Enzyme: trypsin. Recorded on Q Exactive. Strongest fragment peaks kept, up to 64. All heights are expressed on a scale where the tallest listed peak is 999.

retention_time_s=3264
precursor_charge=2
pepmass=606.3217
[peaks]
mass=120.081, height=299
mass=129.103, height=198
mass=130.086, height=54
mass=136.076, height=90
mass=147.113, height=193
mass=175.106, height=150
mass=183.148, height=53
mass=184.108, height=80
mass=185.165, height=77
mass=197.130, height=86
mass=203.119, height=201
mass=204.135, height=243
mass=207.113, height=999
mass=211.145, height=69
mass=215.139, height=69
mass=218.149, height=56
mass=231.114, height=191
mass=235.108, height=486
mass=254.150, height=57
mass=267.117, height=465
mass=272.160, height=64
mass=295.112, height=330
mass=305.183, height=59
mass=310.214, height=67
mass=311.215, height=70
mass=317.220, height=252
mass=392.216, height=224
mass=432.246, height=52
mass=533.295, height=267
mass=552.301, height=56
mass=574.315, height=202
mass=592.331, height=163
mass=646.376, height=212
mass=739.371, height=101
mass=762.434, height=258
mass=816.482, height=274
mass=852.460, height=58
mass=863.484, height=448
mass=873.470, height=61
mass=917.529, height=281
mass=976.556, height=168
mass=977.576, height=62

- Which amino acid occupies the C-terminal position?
  Lysine [K].

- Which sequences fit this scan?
  1. M[+15.9949]FTGIITDIGK | confident, 99%

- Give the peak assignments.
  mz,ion
120.081,Imm-F
129.103,y1-H2O+
130.086,y1-NH3+
147.113,y1+
204.135,y2+
231.114,b2-CH4SO+
254.150,internal TGI-H2O
267.117,a2+
272.160,internal TGI
295.112,b2+
317.220,y3+
432.246,y4+
533.295,y5+
646.376,y6+
816.482,y8+
917.529,y9+